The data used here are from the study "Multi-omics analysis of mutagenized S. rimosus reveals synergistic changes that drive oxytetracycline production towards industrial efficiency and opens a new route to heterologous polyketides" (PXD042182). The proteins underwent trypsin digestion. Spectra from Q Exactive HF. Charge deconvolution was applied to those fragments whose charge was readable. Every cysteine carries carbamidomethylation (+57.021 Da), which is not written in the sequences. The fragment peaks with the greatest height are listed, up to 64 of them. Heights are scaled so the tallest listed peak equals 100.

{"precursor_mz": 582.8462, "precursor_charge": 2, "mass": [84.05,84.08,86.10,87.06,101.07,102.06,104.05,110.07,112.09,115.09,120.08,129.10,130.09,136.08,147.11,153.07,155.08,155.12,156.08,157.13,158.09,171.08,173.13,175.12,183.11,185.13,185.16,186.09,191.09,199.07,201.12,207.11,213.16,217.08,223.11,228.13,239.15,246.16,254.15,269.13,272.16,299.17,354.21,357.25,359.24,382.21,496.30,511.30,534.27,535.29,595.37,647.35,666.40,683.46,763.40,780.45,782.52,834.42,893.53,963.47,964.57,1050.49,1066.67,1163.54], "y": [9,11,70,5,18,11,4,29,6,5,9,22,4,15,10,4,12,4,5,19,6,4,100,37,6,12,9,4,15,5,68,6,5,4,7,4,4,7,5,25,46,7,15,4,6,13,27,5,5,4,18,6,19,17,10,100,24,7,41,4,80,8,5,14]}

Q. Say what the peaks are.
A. 86.10 is imm L/I, 87.06 is imm N, 110.07 is imm H, 112.09 is imm R-17, 157.13 is internal AI-28, 158.09 is y1-17, 173.13 is a2, 175.12 is y1, 183.11 is b2-18, 185.13 is internal AI, 186.09 is internal NA, 201.12 is b2, 228.13 is internal IN, 246.16 is y2, 254.15 is b3-18, 272.16 is b3, 299.17 is internal AIN, 359.24 is y3, 382.21 is y7-17^2, 496.30 is y4, 595.37 is y5, 666.40 is y6, 780.45 is y7, 893.53 is y8, 964.57 is y9

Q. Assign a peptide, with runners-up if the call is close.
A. TVAINAVHLAR
Probability: 99%

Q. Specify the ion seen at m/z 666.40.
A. The ion y6 gives the peak at m/z 666.40; it corresponds to the last 6 residues (AVHLAR), charge 1+.